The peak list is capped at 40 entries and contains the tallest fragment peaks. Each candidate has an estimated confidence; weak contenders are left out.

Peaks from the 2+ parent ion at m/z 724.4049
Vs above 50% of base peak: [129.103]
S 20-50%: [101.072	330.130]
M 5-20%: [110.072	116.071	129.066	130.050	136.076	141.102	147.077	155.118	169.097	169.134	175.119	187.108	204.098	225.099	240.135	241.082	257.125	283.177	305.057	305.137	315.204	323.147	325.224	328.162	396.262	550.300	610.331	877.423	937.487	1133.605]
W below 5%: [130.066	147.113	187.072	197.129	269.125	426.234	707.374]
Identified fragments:
* 116.071 = y1 +P
* 187.108 = y2 +A
* 315.204 = y3 +K
* 129.066 = b2 +GA
* 257.125 = b3 +Q
* 328.162 = b4 +A
* 610.331 = b6 +PK(+57.02)
* 937.487 = b10
* 1133.605 = b12 +PV
* 169.097 = y2-H2O
* 396.262 = y4-H2O
* 101.072 = a2
* 325.224 = int(PVK)
ID: GAQAPK(+57.02)GAQAPVKAP
Confidence: 0.65
Alternatives: something else, probability 0.35

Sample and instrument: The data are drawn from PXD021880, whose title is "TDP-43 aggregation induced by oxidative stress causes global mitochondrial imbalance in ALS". Derived from Mus musculus. Proteins were subjected to digestion with trypsin. Which instrument? Q Exactive HF. Note that fragments of known charge are reported as if singly charged.